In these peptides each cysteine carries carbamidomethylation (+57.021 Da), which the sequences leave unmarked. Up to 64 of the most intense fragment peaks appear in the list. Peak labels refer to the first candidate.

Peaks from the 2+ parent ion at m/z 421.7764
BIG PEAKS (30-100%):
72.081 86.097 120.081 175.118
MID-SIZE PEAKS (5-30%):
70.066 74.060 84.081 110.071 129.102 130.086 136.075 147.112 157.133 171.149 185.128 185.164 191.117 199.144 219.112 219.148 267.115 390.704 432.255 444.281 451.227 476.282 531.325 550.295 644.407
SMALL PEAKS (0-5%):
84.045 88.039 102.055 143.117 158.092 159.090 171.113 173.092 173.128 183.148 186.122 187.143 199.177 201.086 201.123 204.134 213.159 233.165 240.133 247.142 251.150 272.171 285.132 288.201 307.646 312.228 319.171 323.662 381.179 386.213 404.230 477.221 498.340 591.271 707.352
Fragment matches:
72.081  imm V
86.097  imm L/I
158.092  y1-NH3
171.149  a2
173.128  int. LS-CO
175.118  y1
185.164  int. VL-CO
199.144  b2
201.123  int. LS
213.159  int. VL
312.228  b3
319.171  y3
432.255  y4
531.325  y5
644.407  y6
First choice: VVLVLSGR [0.99]
Modifications: none; Chemical formula: C38H71N11O10; Protein: 60S ribosomal protein L27 (100114558, A0A7M7G4V9); Residues: 10-17

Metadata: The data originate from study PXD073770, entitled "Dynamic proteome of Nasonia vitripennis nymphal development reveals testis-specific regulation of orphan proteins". Species: Nasonia vitripennis. Proteolysis: trypsin. MS instrument: Q Exactive HF.